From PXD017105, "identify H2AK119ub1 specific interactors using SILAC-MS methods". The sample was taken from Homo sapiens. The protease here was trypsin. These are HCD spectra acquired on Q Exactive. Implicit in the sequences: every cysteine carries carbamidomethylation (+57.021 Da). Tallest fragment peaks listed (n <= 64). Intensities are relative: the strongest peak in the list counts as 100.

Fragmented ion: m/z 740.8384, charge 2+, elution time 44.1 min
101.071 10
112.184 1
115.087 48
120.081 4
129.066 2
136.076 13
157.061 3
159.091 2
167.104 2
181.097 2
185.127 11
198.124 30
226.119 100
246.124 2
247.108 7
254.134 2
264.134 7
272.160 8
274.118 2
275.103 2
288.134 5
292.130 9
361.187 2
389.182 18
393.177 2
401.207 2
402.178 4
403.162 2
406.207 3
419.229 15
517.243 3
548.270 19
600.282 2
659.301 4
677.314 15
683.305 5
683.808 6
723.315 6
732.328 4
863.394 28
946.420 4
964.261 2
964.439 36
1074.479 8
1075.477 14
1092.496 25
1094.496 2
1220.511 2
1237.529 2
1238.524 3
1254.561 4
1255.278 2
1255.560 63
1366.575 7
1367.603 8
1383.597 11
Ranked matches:
#1 PQYQTWEEFSR(+10.01) [very strong, 99%]
Theoretical neutral mass: 1479.6658 Da
Intensity explained: 78%
Backbone bonds with an ion: 9 of 10
Protein: Signal recognition particle 9 kDa protein (SRP9, P49458)
Measured neutral mass: 1479.662 Da
Matched peaks:
ion	m/z
b2	226.12
y9	1255.56
y7	964.44
a2	198.12
y6	863.39
y8	1092.50
y4	548.27
b3	389.18
y3	419.23
y5	677.31
y8-NH3	1075.48
imm Y	136.08
y1	185.13
imm Q	101.07
internal QY	292.13
y8-H2O	1074.48
y2	272.16
internal QY-CO	264.13
y10-H2O^2+ iso1	683.81
y10-H2O^2+	683.31
internal TW	288.13
precursor-NH3^2+	732.33
y5-H2O	659.30
imm F	120.08
b4	517.24
y9-NH3	1238.52
a3	361.19
b5-H2O	600.28
imm W	159.09
internal YQT	393.18